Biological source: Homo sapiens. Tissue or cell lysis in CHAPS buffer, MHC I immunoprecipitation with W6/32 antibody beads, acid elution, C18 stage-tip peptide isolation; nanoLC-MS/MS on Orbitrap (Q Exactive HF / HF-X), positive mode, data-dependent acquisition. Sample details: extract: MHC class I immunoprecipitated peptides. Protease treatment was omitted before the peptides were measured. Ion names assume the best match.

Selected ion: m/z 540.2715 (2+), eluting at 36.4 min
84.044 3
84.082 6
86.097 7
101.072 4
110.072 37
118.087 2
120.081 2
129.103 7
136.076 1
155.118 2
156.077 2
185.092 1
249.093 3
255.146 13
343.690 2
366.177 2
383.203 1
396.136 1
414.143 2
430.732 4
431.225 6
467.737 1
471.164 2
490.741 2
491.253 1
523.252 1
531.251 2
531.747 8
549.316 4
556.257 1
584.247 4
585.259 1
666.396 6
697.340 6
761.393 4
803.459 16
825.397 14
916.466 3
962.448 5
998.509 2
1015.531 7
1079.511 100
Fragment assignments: 84.044 (Imm-E-18), 86.097 (Imm-L/I), 101.072 (Imm-Q), 110.072 (Imm-H), 118.087 (y1), 249.093 (a2), 255.146 (y2), 366.177 (y3-17), 383.203 (y3), 396.136 (b3-18), 414.143 (b3), 471.164 (b4), 531.747 (p-17^2), 556.257 (a5), 584.247 (b5), 666.396 (y6), 697.340 (b6), 761.393 (b7-64), 803.459 (y7), 825.397 (b7), 962.448 (b8)
Suggested sequence: M[+15.9949]EHGIIQHV
Match confidence: 0.99
PTMs: oxidation on M1
Molecular formula: C46H74N14O14S
Calculated mass: 1078.5230 Da
Protein: DEP domain-containing mTOR-interacting protein (DEPTOR, Q8TB45)
Protein positions: 194-202
Taxon: Homo sapiens
Order not shown by the fragments: M1-E2